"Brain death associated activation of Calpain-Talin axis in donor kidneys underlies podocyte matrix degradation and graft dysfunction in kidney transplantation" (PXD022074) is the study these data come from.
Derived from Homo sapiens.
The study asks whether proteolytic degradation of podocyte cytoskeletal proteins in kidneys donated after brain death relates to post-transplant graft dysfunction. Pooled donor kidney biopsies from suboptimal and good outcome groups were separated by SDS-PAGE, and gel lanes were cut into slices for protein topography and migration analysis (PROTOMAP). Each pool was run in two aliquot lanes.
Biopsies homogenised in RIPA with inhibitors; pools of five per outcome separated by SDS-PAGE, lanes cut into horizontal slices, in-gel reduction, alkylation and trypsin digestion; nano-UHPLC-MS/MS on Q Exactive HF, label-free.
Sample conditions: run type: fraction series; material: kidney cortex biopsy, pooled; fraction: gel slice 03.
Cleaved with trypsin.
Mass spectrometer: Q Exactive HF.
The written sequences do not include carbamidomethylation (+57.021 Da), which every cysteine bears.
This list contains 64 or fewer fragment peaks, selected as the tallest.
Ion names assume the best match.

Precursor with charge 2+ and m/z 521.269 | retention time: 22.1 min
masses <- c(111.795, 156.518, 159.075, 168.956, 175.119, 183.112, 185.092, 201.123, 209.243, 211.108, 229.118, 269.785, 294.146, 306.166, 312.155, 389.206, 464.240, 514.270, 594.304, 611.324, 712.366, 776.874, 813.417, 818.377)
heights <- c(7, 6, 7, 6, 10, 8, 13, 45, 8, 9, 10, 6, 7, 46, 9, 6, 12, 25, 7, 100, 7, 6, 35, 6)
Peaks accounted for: [(611.324, "y5"), (306.166, "y5^2"), (201.123, "a2"), (813.417, "y7"), (514.270, "y4"), (175.119, "y1"), (229.118, "b2"), (312.155, "b3-H2O"), (211.108, "b2-H2O"), (712.366, "y6"), (594.304, "y5-NH3")]
Candidate sequences:
* EVTTPPNQR (prob. 99%)
Modified residues: none
Chemical formula: C43H72N14O16
Calculated monoisotopic mass: 1040.5251 Da
Intensity explained: 75%
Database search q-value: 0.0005
Neutral mass: 1040.523 Da